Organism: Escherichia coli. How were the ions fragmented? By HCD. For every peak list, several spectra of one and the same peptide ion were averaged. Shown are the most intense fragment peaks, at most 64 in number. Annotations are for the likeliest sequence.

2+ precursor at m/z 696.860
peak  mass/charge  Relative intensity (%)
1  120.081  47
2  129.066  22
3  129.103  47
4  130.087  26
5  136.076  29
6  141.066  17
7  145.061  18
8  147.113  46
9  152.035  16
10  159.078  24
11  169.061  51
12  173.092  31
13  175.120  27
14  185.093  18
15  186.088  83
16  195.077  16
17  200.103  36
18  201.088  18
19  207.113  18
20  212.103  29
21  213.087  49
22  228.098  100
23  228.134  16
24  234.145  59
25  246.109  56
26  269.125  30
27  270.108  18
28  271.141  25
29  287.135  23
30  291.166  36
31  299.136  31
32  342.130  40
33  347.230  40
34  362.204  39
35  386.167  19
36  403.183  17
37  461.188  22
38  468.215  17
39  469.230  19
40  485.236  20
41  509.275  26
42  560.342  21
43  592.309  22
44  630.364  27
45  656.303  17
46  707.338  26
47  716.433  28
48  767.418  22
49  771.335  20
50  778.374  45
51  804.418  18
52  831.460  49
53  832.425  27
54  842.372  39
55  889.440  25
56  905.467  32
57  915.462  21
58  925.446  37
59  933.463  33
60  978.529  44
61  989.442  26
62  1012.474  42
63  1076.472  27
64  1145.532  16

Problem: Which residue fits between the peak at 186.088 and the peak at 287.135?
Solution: The residue mass of threonine (T) is 101.048, which matches the gap of 101.047.

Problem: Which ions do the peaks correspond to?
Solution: 147.113 (y1) | 234.145 (y2) | 347.230 (y3) | 560.342 (y5) | 716.433 (y7) | 831.460 (y8) | 978.529 (y9) | 186.088 (b2) | 287.135 (b3) | 129.103 (y1-H2O) | 130.087 (y1-NH3) | 169.061 (b2-NH3) | 269.125 (b3-H2O) | 270.108 (b3-NH3) | 271.141 (int(GVN)) | 386.167 (int(N(deam)GVN)) | 120.081 (imm(F))

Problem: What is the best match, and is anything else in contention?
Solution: GQTQFN(deam)GVNVLSK (firm)

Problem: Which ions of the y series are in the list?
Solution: y1, y2, y3, y5, y7, y8 and y9.

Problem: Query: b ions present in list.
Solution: b2 and b3.